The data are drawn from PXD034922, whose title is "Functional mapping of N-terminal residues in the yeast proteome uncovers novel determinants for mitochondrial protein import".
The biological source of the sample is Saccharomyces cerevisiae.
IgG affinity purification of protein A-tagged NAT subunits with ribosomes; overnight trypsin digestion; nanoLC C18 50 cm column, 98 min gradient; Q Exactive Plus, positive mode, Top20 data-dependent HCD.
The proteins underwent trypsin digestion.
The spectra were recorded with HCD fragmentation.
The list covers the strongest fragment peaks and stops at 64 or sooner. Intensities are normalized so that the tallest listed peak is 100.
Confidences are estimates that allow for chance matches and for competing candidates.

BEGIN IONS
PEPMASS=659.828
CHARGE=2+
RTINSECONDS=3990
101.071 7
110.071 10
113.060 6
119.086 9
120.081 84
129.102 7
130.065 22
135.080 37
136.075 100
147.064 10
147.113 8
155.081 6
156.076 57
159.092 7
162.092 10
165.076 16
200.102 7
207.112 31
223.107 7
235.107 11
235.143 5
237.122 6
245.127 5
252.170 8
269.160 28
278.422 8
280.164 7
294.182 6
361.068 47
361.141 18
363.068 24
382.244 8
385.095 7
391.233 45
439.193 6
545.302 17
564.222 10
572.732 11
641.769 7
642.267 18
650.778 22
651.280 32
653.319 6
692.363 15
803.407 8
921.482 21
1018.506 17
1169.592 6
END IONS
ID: FSYTQFYLLH (0.99)
Molecular formula: C66H87N13O16
Theoretical neutral mass: 1317.6394 Da
Protein: N-alpha-acetyltransferase 35, NatC auxiliary subunit (MAK10, Q02197)
Cleavage: one end was not made by the enzyme
Residues the ladder does not order: F1-S2, T4-F6
Ions assigned:
101.071	imm. Q
110.071	imm. H
120.081	imm. F
136.075	imm. Y
156.076	y1
207.112	a2
235.107	b2
269.160	y2
382.244	y3
439.193	internal-QFY
545.302	y4
803.407	y6-NH3
921.482	y7